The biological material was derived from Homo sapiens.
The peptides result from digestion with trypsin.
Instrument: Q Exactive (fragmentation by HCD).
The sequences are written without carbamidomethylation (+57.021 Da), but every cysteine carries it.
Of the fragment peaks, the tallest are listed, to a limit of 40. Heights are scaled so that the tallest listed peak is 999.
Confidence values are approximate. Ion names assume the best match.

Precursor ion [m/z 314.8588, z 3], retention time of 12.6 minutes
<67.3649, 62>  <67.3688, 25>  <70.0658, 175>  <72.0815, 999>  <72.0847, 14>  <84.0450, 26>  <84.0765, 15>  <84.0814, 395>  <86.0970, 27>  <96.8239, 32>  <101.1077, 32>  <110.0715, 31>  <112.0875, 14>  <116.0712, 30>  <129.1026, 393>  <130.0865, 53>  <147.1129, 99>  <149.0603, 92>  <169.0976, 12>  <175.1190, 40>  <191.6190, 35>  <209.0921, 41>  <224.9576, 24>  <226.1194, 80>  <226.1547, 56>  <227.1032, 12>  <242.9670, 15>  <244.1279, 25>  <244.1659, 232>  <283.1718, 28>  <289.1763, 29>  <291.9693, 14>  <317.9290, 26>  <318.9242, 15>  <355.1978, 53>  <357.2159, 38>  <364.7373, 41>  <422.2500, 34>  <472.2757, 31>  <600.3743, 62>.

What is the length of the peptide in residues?
A total of 8 residues.

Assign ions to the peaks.
70.0658 = immonium P, 72.0815 = immonium V, 84.0450 = immonium E-H2O, 84.0814 = immonium K-NH3, 101.1077 = immonium K, 129.1026 = y1-H2O, 130.0865 = y1-NH3, 147.1129 = y1, 209.0921 = internal EP-H2O, 226.1547 = y2-H2O, 227.1032 = internal EP, 244.1279 = internal DK, 244.1659 = y2, 355.1978 = y3-H2O, 357.2159 = internal KVE, 364.7373 = y6++, 422.2500 = y7++, 472.2757 = y4, 600.3743 = y5

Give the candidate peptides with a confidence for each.
* VDKKVEPK, 99%

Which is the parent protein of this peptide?
Immunoglobulin gamma-1 heavy chain (P0DOX5), residues 213 to 220 (not unique: other genes encoding it, 1).

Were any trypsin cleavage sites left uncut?
Missed sites: 2, after K3 and K4.